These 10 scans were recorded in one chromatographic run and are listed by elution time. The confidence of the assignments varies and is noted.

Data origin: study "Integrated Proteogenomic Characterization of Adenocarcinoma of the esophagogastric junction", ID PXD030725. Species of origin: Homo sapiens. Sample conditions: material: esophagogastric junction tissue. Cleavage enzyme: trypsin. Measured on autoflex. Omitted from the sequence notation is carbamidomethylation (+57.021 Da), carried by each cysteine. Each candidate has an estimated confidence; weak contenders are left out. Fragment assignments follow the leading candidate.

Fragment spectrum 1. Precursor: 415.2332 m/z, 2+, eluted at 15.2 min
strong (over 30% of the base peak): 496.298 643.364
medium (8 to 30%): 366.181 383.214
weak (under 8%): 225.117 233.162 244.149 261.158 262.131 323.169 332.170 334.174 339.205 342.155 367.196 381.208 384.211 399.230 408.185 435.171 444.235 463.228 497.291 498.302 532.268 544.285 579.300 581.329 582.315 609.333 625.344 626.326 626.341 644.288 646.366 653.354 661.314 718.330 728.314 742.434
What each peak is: 383.214: y3 | 496.298: y4 | 643.364: y5 | 742.434: y6 | 334.174: b3 | 626.341: y5-NH3 | 233.162: internal FL-CO | 261.158: internal FL
Candidates:
1. SVFLHAR, 0.98
Calculated monoisotopic mass: 828.4606 Da
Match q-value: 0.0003
Stretches of unproven order: H5-R7

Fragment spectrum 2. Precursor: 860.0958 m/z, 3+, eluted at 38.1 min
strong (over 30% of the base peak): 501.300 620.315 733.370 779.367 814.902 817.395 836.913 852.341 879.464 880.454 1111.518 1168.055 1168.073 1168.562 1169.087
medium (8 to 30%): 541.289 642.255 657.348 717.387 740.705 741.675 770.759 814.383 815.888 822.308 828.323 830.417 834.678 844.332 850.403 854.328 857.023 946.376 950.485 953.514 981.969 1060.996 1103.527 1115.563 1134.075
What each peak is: 501.300: y5 | 879.464: y9 | 950.485: y10 | 814.383: y15++ | 817.395: y22+++ | 1111.518: b9 | 620.315: b10++ | 733.370: b12++ | 814.902: b13++ | 850.403: b14++ | 1168.073: b21++
Candidates:
1. KGEICHLLCKPEYAYGSAGSLPK, 0.90
Calculated monoisotopic mass: 2577.2720 Da
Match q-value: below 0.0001
Stretches of unproven order: G2-L8, P11-E12, Y15-A18, G19-L21, P22-K23

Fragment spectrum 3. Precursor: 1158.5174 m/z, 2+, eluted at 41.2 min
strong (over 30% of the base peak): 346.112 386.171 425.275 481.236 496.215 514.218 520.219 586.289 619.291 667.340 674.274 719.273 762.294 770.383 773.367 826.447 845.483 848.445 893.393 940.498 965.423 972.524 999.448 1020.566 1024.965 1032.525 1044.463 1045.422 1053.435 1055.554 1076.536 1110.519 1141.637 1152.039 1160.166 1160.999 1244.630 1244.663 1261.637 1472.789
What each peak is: 773.367: y7 | 481.236: b5-H2O
Candidates:
1. GEQIALNVDGACADETSTYSSK, 0.60

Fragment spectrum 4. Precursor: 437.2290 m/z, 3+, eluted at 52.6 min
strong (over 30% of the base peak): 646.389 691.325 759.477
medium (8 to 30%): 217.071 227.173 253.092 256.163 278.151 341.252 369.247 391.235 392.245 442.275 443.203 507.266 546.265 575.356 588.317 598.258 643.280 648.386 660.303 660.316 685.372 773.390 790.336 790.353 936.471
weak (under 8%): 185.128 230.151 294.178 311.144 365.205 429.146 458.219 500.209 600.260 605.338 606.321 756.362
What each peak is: 294.178: y2 | 546.265: y4 | 660.316: y5 | 773.390: y6 | 936.471: y7 | 227.173: b2 | 643.280: y5-NH3 | 756.362: y6-NH3
Candidates:
1. LIFYINHDFK, 0.90
Calculated monoisotopic mass: 1308.6867 Da
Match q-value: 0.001
Stretches of unproven order: H7-D8, F9-K10
Apparently also in the isolation window: ILAAIIMK [z=2] - 278.151: y2 | 369.247: b4 | 391.235: y3 | 575.356: y5 | 646.389: y6 | 759.477: y7

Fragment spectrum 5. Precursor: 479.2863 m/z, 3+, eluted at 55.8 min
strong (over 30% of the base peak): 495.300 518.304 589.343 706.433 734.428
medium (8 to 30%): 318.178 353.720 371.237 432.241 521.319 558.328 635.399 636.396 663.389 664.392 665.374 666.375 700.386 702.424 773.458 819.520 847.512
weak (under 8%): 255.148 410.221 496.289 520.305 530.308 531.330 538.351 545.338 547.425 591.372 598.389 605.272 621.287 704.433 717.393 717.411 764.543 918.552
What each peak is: 371.237: y3 | 518.304: y4 | 589.343: y5 | 702.424: y6 | 773.458: y7 | 495.300: b5 | 663.389: b7 | 734.428: b8 | 847.512: b9 | 918.552: b10 | 717.393: b8-NH3 | 706.433: a8 | 819.520: a9 | 318.178: internal AFV
Candidates:
1. AGRPLPAALAFVPR, 0.90
Calculated monoisotopic mass: 1434.8460 Da
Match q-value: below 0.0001
Stretches of unproven order: A1-L5, P6-A7, V12-R14

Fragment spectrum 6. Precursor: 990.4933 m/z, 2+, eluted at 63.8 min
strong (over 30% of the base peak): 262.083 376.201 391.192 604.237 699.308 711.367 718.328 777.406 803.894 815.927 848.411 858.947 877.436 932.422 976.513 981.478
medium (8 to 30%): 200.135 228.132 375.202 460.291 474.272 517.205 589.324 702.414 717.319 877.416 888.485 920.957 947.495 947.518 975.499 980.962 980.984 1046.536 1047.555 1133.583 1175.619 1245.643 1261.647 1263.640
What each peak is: 391.192: y3 | 777.406: y7 | 947.518: y9 | 1133.583: y11 | 228.132: b2 | 375.202: b3 | 474.272: b4
Candidates:
1. NIFVNGTTGEGLSLSVSER, 0.90
Calculated monoisotopic mass: 1978.9960 Da
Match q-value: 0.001
Stretches of unproven order: N1-I2, N5-T8, G9-E10, G11-L12, S13-V16, S17-R19
Apparently also in the isolation window: TCSPASLSQASADLEATLR [z=2] - 262.083: b2 | 517.205: b5 | 589.324: y5 | 604.237: b6 | 702.414: y6 | 717.319: b7

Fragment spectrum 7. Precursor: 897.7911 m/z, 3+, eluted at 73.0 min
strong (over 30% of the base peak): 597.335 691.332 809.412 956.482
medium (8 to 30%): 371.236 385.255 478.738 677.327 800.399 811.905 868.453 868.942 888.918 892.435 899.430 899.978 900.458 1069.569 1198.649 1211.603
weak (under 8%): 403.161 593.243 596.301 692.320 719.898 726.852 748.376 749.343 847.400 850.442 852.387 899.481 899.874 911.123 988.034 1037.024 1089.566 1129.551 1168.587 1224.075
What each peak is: 371.236: y3 | 597.335: y5 | 809.412: y7 | 956.482: y8 | 478.738: y8++ | 1069.569: y9 | 1211.603: y22++ | 691.332: b14++ | 811.905: b16++ | 868.453: b17++
Candidates:
1. AVVSGDSSAHLVEEIQLFPDPEPVR, 0.90
Calculated monoisotopic mass: 2690.3552 Da
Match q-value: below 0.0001
Stretches of unproven order: A1-V3, S4-E14, I15-Q16, P19-D20, P21-E22, P23-R25

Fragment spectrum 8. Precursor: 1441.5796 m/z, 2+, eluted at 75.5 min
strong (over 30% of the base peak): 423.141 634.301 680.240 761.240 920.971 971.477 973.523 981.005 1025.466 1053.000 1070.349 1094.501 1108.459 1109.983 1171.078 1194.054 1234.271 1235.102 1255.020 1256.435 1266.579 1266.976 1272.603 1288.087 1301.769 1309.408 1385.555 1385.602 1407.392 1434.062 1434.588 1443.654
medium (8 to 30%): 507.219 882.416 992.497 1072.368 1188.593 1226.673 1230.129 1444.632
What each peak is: 634.301: y5 | 882.416: y7 | 1094.501: y9 | 1385.602: y12 | 1108.459: y19++ | 1070.349: b9 | 1256.435: b10
Candidates:
1. DGSDYEGWCWPGSAGYPDFTNPTM[+15.9949]R, 0.90
Calculated monoisotopic mass: 2881.1384 Da
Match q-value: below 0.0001
Stretches of unproven order: D1-E6, G7-C9, P11-S13, A14-Y16, P17-D18, F19-T20, N21-R25

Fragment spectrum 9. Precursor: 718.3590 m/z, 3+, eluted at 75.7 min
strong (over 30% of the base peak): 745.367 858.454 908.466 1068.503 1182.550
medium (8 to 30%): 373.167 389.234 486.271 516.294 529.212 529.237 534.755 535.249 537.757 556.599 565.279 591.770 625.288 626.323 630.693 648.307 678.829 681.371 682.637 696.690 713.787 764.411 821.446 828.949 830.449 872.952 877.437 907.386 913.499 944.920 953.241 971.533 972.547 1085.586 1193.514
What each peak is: 389.234: y3 | 764.411: y6 | 821.446: y7 | 908.466: y8 | 1068.503: y9 | 534.755: y9++ | 1182.550: y10 | 591.770: y10++ | 648.307: y11++ | 745.367: b6 | 858.454: b7 | 971.533: b8 | 486.271: b8++ | 1085.586: b9 | 681.371: b6-CH4SO | 373.167: internal SGDI
Candidates:
1. M[+15.9949]IHSLFLINCSGDIFLEK, 0.90
Calculated monoisotopic mass: 2152.0697 Da
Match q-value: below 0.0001
Stretches of unproven order: M1-F6, D13-F15, L16-K18

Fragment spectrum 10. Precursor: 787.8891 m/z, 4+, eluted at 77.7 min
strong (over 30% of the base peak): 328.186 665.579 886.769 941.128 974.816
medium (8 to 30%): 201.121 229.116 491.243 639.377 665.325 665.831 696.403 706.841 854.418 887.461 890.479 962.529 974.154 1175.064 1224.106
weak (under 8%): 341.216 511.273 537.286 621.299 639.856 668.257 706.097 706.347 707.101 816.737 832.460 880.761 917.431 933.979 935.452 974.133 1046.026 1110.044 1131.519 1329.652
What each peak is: 639.377: y5 | 962.529: y7 | 1110.044: y18++ | 1224.106: y20++ | 854.418: y21+++ | 1329.652: y22++ | 886.769: y22+++ | 941.128: y23+++ | 706.097: y23++++ | 974.154: y24+++ | 229.116: b2 | 328.186: b3 | 491.243: b4 | 935.452: b16++ | 201.121: a2 | 706.347: y23++++ isotope
Candidates:
1. DIVYPNVEESHWLSSLESTHWLEHIK, 0.90
Calculated monoisotopic mass: 3147.5302 Da
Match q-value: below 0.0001
Stretches of unproven order: D1-I2, V7-E8, E9-L16, E17-T19, H20-W21, L22-K26